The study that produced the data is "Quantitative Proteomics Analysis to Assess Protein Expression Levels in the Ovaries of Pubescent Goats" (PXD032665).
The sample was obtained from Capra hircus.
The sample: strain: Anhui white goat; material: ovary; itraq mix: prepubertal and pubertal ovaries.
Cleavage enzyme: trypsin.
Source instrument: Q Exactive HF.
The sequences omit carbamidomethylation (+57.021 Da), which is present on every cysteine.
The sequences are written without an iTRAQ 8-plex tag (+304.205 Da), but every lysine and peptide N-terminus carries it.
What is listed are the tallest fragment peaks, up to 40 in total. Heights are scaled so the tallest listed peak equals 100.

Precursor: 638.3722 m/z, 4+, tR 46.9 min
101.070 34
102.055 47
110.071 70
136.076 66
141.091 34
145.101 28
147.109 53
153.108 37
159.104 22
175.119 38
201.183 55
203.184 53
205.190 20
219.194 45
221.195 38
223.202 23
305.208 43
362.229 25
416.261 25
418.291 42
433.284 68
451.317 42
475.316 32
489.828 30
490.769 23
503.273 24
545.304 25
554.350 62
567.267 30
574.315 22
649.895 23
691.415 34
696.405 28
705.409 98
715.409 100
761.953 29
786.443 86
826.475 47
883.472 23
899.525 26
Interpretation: QKLESSQLEIAGLEQLR
Confidence in the match: very strong, 99%
Modified residues: only the fixed ones
Mass error: -1.6 ppm
Share of listed intensity explained: 45%
Bond coverage: 11 of 16
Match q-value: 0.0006
Observed mass: 2549.460 Da
Order not fixed by the main ion series: Q1-K2, S5-Q7, G12-L13, Q15-L16
Annotation:
- 715.409: y6
- 705.409: b7++
- 786.443: y7
- 433.284: b2++
- 554.350: b4++
- 102.055: Imm-E
- 826.475: b9++
- 175.119: y1
- 101.070: Imm-Q
- 489.828: b3++
- 761.953: b8++
- 696.405: b7-H2O++
- 899.525: y8
- 545.304: y4
- 416.261: y3